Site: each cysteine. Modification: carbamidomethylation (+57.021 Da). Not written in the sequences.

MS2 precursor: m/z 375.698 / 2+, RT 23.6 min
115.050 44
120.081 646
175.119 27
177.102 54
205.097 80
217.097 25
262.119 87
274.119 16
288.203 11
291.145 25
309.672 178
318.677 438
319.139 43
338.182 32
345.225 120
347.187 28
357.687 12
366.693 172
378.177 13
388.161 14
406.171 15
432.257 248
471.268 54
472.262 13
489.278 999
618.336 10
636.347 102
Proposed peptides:
1) GGFGSGIR, very strong, 99%
Modifications: none
Elemental formula: C32H51N11O10
Monoisotopic mass: 749.3820 Da
Intensity explained: 98%
Order taken from the database: none
Fragment ions: y1 175.119; y2 288.203; y3 345.225; y4 432.257; y5 489.278; y6 636.347; y6++ 318.677; y7++ 347.187; b2 115.050; b3 262.119; b4 319.139; b5 406.171; y5-H2O 471.268; y6-H2O 618.336; y6-H2O++ 309.672; y7-H2O++ 338.182; b5-H2O 388.161; a4 291.145; a5 378.177; prec-H2O++ 366.693; int. GF-CO 177.102; int. GF 205.097; imm. F 120.081

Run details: The sample: run type: standard. Ions fragmented via HCD. Sample: chemically synthesised peptides.